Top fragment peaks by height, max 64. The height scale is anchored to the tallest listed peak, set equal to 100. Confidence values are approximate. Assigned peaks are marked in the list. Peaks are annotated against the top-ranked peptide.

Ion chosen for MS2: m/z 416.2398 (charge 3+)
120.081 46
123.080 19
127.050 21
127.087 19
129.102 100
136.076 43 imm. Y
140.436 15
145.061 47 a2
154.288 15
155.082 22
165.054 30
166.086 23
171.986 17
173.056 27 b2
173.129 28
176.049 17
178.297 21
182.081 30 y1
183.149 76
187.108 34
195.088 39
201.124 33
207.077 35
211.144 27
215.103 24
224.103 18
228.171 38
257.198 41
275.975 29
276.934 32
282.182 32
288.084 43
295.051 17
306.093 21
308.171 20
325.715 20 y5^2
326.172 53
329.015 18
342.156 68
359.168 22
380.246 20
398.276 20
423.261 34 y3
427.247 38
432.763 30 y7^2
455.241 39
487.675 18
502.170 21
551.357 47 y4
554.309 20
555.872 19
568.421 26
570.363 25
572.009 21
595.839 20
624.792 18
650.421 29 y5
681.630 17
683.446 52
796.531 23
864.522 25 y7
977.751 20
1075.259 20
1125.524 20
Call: DGPLDVVKKLY (prob. 99%)
Modifications: none | Elemental formula: C58H95N13O17 | Share of listed intensity explained: 17% | Backbone bonds with an ion: 6 of 10 | From protein: Protein dif-1 (dif-1, Q27257) | Protein positions: 147-157

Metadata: The sample derives from Caenorhabditis elegans. Experimental condition: strain: syp-4::ha(ie29); gfp::cosa-1(meIs8); genotype: HA-tagged SYP-4, GFP-tagged COSA-1; material: meiotic nuclei from germline; time: young adult (48 hours after L1); medium: peptone-enriched nematode growth medium with E. coli OP50; treatment: bait: anti-HA antibody (SYP-4::HA); extract: anti-HA immunoprecipitation, in-gel digestion. Proteins were digested with chymotrypsin.